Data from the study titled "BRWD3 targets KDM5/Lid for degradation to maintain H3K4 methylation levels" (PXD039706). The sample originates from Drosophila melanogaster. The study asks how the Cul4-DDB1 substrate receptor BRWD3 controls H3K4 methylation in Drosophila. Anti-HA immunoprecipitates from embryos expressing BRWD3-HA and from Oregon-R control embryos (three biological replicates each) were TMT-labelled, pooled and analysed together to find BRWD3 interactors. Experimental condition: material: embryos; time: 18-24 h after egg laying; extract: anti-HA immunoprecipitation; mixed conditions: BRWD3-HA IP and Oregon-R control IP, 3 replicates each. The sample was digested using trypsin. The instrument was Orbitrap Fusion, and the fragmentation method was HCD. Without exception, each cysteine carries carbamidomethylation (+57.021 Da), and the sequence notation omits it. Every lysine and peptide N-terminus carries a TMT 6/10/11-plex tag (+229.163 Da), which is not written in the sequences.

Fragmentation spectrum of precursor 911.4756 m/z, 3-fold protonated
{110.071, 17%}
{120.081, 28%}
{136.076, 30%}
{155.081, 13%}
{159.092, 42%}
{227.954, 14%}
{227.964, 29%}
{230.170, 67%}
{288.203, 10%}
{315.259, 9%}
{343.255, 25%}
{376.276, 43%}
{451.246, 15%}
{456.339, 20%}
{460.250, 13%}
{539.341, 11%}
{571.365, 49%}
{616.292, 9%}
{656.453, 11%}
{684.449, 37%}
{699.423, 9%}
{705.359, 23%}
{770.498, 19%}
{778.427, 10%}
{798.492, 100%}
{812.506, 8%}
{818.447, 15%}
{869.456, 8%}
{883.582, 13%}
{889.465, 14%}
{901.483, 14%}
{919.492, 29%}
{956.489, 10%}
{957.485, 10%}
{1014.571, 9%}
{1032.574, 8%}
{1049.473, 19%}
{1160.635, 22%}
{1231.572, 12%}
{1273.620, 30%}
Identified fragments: 376.276 y1+ +K; 539.341 y2+ +Y; 869.456 y6+; 956.489 y7+ +S; 1273.620 y10+ +PGY; 705.359 b5+; 818.447 b6+ +I; 919.492 b7+ +T; 1032.574 b8+ +L; 1160.635 b9+ +Q; 901.483 b7-H2O+; 1014.571 b8-H2O+; 136.076 Y immonium; 159.092 W immonium; 230.170 whole tag; 957.485 y7+ isotope
Matches:
- ATESSITLQWLPGYSGGSEYK (confidence 0.99)
Molecular formula: C118[13C]8H192N26[15N]2O39
Cleavages seen: 10 of 20
Observed mass: 2731.405 Da
Order not shown by the fragments: A1-S5, W10-L11, P12-Y14, G16-E19